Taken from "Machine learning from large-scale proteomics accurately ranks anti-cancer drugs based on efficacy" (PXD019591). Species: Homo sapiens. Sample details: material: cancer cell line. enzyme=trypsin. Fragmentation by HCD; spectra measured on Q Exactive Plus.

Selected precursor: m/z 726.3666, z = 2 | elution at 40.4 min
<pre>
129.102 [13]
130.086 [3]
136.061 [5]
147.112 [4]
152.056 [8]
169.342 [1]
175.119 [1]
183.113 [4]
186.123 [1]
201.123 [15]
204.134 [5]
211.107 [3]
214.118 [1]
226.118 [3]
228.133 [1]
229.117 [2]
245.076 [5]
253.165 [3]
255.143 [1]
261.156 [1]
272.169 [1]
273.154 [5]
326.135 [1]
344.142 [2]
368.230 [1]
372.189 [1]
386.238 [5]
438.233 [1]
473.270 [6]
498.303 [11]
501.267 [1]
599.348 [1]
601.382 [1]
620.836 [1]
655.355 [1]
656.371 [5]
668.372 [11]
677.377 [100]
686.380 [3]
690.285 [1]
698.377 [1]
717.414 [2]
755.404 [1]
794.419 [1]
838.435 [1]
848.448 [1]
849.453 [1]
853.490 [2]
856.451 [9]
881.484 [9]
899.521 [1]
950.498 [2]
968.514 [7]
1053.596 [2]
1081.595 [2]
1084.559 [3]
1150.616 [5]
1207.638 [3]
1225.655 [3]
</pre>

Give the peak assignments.
147.112,y1
204.134,y2
498.303,b4
599.348,b5
656.371,b6
881.484,b8
968.514,b9
1081.595,b10
129.102,y1-H2O
130.086,y1-NH3
186.123,y2-H2O
273.154,y3-H3PO4
386.238,y4-H3PO4
473.270,y5-H3PO4
698.377,y7-H3PO4
755.404,y8-H3PO4
856.451,y9-H3PO4
1084.559,y11-H3PO4
620.836,y12-H3PO4++
253.165,b2-NH3
950.498,b9-H2O
1150.616,b11-H3PO4
1207.638,b12-H3PO4
853.490,a8
1053.596,a10
677.377,precursor-H3PO4++
183.113,int(SL-H2O)
201.123,int(SL)
226.118,int(PQ)
229.117,int(LD)

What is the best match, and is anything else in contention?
{"LRLDTGPQSLS[+79.9663]GK": 0.99}

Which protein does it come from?
General transcription factor IIF subunit 1 (GTF2F1, P35269), residues 423 to 435.

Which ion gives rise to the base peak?
What appears at m/z 677.377 is precursor-H3PO4++, namely the whole peptide after loss of phosphoric acid.

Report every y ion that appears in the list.
y1 and y2.

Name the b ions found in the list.
b4, b5, b6, b8, b9 and b10.